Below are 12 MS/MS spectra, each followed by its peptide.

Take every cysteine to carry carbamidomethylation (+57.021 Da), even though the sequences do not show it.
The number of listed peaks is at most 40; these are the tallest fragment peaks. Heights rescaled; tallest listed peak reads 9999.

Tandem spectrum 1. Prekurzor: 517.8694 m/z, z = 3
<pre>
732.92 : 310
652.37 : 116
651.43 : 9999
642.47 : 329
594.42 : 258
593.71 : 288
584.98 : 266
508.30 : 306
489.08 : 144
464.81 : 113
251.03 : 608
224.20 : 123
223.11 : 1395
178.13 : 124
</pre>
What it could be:
1. SYDEEEGDDIDHK (prob. 90%)
Peaks accounted for: {"a_2": 223.11, "b_2": 251.03, "y_10-H2O++": 584.98, "y_10++": 593.71, "y_11-H2O++": 642.47, "y_11++": 651.43, "y_12++": 732.92}

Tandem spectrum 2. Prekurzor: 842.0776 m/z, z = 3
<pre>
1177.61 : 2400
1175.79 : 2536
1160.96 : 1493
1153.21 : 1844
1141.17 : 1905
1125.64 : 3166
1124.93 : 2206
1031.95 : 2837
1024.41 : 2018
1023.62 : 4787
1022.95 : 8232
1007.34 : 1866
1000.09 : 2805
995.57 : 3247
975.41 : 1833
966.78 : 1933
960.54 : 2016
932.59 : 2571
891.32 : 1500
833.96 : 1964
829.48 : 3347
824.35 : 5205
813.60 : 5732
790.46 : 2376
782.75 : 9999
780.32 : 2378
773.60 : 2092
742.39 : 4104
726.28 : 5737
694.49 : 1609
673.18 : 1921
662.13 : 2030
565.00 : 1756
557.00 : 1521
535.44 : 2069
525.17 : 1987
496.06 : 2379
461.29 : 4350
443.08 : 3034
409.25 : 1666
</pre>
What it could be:
1. FGGFVADSDVGEQAALLDASLQGTR (prob. 90%)
Peaks accounted for: {"b_4": 409.25, "y_4": 461.29, "b_7": 694.49, "b_15++": 726.28, "b_16++": 782.75, "b_19++": 932.59, "y_9": 960.54, "b_10": 995.57, "y_20-H2O++": 1000.09, "b_21-H2O++": 1023.62, "b_23++": 1124.93, "y_23++": 1160.96, "b_24++": 1175.79}

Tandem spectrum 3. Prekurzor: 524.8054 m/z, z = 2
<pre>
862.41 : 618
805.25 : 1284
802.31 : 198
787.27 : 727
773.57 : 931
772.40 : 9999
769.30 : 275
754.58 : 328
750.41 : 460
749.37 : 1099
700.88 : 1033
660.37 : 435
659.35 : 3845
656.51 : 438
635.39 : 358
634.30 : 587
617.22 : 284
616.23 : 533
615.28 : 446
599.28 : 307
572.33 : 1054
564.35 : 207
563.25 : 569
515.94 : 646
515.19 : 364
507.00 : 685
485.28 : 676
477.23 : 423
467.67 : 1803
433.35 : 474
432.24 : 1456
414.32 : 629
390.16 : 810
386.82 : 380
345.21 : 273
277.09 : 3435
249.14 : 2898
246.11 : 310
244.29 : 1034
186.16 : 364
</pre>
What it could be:
1. YLLSSAGLPK (prob. 99%)
Peaks accounted for: {"y_2": 244.29, "a_2": 249.14, "b_2": 277.09, "y_8++": 386.82, "b_3": 390.16, "y_4": 414.32, "b_4": 477.23, "y_5": 485.28, "precursor-H2O++": 515.94, "y_6": 572.33, "y_7": 659.35, "y_7 isotope": 660.37, "y_8": 772.40, "y_8 isotope": 773.57}

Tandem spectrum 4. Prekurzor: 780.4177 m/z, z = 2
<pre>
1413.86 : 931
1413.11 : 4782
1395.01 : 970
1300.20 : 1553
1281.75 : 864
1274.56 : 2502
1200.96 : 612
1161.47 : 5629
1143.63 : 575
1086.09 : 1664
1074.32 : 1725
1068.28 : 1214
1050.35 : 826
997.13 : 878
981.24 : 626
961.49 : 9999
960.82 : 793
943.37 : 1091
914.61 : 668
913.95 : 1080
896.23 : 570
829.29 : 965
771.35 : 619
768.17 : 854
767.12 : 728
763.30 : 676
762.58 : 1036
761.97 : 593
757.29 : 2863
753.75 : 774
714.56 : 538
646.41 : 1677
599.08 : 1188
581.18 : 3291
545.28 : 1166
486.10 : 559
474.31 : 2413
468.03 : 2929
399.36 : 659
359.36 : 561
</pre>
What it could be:
1. DGILSIWETADVIK (prob. 99%)
Peaks accounted for: {"y_3": 359.36, "b_5-H2O": 468.03, "y_4": 474.31, "b_5": 486.10, "y_5": 545.28, "b_6-H2O or y_10++": 581.18, "b_6": 599.08, "y_6": 646.41, "y_7-H2O or a_7": 757.29, "b_7-H2O": 767.12, "precursor-H2O++": 771.35, "b_8-H2O": 896.23, "y_8-H2O": 943.37, "y_8": 961.49, "b_10-H2O": 1068.28, "y_9": 1074.32, "y_10-H2O": 1143.63, "y_10": 1161.47, "y_11": 1274.56}

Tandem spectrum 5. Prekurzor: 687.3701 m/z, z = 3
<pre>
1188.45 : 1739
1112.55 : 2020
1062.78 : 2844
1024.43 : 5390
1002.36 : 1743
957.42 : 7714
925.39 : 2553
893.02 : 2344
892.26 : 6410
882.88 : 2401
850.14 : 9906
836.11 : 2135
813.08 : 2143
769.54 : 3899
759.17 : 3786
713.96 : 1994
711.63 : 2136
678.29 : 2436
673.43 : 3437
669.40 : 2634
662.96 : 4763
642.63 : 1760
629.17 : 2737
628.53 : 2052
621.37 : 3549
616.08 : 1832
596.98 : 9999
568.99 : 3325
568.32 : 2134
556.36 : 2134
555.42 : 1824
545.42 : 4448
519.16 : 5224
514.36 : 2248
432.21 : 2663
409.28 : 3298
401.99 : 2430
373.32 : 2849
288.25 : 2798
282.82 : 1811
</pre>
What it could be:
1. AKGVDDILLVSVNDPFVMK (prob. 90%)
Peaks accounted for: {"y_9++": 519.16, "b_11++": 556.36, "y_10++": 568.32, "b_12-H2O++": 596.98, "y_5": 621.37, "b_13++": 662.96, "y_7": 850.14, "b_17-H2O++": 882.88, "b_17++": 892.26, "b_9": 925.39, "b_18++": 957.42, "b_10": 1024.43}

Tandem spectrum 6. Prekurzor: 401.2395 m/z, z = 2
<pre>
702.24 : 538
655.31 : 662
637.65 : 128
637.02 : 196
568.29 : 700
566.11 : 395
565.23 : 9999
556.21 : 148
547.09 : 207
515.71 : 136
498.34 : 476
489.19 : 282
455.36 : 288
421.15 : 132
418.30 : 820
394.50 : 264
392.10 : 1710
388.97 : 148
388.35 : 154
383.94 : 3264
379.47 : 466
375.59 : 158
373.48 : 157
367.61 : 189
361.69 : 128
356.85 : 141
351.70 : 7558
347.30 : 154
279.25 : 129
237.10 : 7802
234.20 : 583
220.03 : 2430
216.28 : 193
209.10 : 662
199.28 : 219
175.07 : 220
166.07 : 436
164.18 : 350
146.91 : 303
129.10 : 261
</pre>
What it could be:
1. VHFAISK (prob. 99%)
Peaks accounted for: {"y_1-H2O": 129.10, "y_1": 146.91, "a_2": 209.10, "b_2-NH3": 220.03, "y_2": 234.20, "b_2": 237.10, "y_6++": 351.70, "b_3": 383.94, "precursor-H2O++": 392.10, "y_4": 418.30, "b_4": 455.36, "y_5": 565.23, "y_5 isotope": 566.11, "b_5": 568.29, "b_6": 655.31, "y_6": 702.24}

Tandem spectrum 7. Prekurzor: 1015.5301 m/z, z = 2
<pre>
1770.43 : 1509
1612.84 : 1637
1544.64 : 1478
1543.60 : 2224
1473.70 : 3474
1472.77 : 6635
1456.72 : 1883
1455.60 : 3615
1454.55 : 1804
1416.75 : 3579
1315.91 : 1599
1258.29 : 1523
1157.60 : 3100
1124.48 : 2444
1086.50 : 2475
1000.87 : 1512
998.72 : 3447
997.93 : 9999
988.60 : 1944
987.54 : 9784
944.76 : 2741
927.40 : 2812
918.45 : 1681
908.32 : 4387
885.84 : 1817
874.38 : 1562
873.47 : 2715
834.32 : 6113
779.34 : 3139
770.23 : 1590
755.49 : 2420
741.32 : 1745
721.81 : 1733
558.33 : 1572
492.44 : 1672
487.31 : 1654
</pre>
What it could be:
1. FLLLAGGSNAVNTDVAEGGPK (prob. 99%)
Peaks accounted for: {"b_4 or y_5": 487.31, "y_6 or b_5": 558.33, "b_8-H2O": 741.32, "y_9 or b_9": 873.47, "y_19++": 885.84, "b_10-NH3": 927.40, "y_10": 987.54, "y_10 isotope": 988.60, "y_11": 1086.50, "y_12": 1157.60, "y_16 or b_15": 1472.77, "y_17": 1543.60, "y_17 isotope": 1544.64}

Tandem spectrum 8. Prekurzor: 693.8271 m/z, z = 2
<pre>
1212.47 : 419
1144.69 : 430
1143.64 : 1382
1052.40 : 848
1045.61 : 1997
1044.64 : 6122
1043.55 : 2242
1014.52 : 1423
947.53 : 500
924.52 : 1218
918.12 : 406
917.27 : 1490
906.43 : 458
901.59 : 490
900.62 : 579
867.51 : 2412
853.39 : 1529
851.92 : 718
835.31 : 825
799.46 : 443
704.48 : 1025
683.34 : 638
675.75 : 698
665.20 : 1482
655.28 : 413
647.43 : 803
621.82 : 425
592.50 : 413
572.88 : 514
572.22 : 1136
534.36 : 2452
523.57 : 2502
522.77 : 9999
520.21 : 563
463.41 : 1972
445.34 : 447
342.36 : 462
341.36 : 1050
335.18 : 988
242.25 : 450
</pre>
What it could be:
1. GSEVFYGLAQCR (prob. 99%)
Peaks accounted for: {"y_2": 335.18, "y_3-H2O": 445.34, "y_3": 463.41, "b_5": 520.21, "y_4": 534.36, "y_10++": 621.82, "y_5": 647.43, "b_6": 683.34, "y_6": 704.48, "b_8": 853.39, "y_7": 867.51, "b_9-H2O": 906.43, "b_9": 924.52, "y_8": 1014.52, "b_11": 1212.47}

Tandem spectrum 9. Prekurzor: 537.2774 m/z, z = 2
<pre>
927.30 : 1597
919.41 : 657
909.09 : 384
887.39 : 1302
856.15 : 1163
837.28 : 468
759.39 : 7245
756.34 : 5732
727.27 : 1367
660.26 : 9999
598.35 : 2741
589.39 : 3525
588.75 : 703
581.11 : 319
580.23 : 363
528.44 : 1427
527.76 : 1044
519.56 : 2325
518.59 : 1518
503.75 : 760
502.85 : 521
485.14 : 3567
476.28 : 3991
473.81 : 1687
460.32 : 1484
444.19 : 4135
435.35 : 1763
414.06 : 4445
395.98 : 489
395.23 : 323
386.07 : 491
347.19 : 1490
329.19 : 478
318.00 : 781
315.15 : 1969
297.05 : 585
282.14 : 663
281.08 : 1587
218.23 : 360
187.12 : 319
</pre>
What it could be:
1. DAQVALEEAK (prob. 99%)
Peaks accounted for: {"b_2": 187.12, "y_2": 218.23, "b_3-H2O": 297.05, "b_3": 315.15, "y_3-H2O": 329.19, "y_3": 347.19, "a_4": 386.07, "b_4-H2O": 395.98, "b_4": 414.06, "y_8-H2O++": 435.35, "y_8++": 444.19, "y_4": 476.28, "b_5": 485.14, "precursor-H2O++": 528.44, "b_6-H2O": 580.23, "y_5": 589.39, "b_6": 598.35, "y_6": 660.26, "b_7": 727.27, "y_7": 759.39, "b_8": 856.15, "y_8": 887.39, "b_9": 927.30}

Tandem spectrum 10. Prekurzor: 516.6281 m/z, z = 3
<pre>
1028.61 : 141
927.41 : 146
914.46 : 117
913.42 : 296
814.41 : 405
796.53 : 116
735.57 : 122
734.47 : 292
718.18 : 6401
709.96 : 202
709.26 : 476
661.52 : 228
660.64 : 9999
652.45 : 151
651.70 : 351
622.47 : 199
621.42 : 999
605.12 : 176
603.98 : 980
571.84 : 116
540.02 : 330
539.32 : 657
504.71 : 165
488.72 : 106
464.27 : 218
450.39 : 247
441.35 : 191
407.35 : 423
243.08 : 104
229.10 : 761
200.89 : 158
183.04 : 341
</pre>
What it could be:
1. IDLETNKIVDFIK (prob. 99%)
Peaks accounted for: {"b_2": 229.10, "y_3": 407.35, "b_8++": 464.27, "y_9++": 539.32, "y_10++": 603.98, "y_5": 621.42, "y_5 isotope": 622.47, "y_11++": 660.64, "y_12++": 718.18, "y_6": 734.47, "y_6 isotope": 735.57, "b_7": 814.41}

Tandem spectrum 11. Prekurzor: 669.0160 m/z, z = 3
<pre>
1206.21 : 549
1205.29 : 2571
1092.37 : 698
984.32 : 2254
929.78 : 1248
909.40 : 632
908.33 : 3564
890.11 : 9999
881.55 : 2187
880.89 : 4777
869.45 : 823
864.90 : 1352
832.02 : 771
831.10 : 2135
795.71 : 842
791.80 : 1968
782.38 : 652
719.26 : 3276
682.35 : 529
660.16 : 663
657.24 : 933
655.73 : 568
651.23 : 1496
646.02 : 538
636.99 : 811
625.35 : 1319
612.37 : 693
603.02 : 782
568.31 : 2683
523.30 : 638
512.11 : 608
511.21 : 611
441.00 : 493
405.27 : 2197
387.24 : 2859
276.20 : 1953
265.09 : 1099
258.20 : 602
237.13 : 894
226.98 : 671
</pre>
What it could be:
1. LIVADPDAILDSLTYEEK (prob. 99%)
Peaks accounted for: {"y_2-H2O": 258.20, "y_2": 276.20, "y_3-H2O": 387.24, "y_3": 405.27, "b_10++": 511.21, "y_4": 568.31, "b_12++": 612.37, "b_14++": 719.26, "y_6": 782.38, "y_7": 869.45, "y_16-H2O++": 880.89, "y_16++": 890.11, "b_17++": 929.78}

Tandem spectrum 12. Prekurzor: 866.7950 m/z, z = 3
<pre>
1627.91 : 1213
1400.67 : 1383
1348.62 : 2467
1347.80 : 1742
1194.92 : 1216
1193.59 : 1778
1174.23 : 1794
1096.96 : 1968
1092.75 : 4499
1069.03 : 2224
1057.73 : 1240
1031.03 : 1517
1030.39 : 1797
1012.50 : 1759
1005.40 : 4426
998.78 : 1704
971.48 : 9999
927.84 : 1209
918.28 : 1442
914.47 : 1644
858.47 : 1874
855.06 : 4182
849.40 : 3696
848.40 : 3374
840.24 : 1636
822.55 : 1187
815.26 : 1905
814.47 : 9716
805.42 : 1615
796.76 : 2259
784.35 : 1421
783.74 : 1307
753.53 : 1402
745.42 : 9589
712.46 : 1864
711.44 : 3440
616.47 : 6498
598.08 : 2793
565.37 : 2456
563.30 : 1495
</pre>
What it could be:
1. FLKPDGISIPSSYTSFIEPITASK (prob. 90%)
Peaks accounted for: {"y_6": 616.47, "y_7": 745.42, "y_15-H2O++": 805.42, "y_15++": 814.47, "y_8 or b_8": 858.47, "y_17++": 914.47, "b_17++": 927.84, "b_9 or y_18++": 971.48, "y_9": 1005.40, "y_10": 1092.75, "b_22-H2O++": 1174.23, "y_11": 1193.59, "y_15": 1627.91}

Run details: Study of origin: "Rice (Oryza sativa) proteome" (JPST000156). The analysed material came from Oryza sativa. Tryptic digests of cultured rice cell proteins, optionally fractionated by SCX or IEF; nanoLC-MS/MS on an LTQ Orbitrap hybrid ion trap-orbitrap. Digestion: trypsin. Instrument | LTQ Orbitrap. Fragment masses are of low resolution, good to about 0.5 m/z.